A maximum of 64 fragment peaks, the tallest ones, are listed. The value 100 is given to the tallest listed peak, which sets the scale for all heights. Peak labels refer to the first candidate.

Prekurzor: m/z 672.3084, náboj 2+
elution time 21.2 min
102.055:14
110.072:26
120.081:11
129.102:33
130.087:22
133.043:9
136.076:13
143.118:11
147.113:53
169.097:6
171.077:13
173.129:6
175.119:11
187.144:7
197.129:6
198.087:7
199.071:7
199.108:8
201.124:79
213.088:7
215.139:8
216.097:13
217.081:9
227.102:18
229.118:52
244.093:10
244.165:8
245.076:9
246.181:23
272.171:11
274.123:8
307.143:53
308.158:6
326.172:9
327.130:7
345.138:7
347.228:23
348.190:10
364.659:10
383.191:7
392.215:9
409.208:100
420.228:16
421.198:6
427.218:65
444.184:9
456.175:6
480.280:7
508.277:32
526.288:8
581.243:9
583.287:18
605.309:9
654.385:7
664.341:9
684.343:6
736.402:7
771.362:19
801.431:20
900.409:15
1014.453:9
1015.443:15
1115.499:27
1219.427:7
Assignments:
147.113 → y1 +K
307.143 → y2 +C(cam)
420.228 → y3 +I
583.287 → y4 +Y
684.343 → y5 +T
771.362 → y6 +S
900.409 → y7 +E
1014.453 → y8 +N
1115.499 → y9 +T
229.118 → b2 +VE
129.102 → y1-H2O
130.087 → y1-NH3
201.124 → a2
327.130 → int(ETN-H2O)
345.138 → int(ETN)
102.055 → immonium E
133.043 → immonium C(cam)
136.076 → immonium Y
Putative peptide: VETNESTYIC(cam)K
Estimated confidence: probable, 90%
Calculated mass: 1342.6075 Da
Intensity explained: 42%
Backbone bonds with an ion: 9 of 10
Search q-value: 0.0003
Order taken from the database: V1-E2

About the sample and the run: Digestion enzyme: trypsin. Fragment ions were generated by HCD.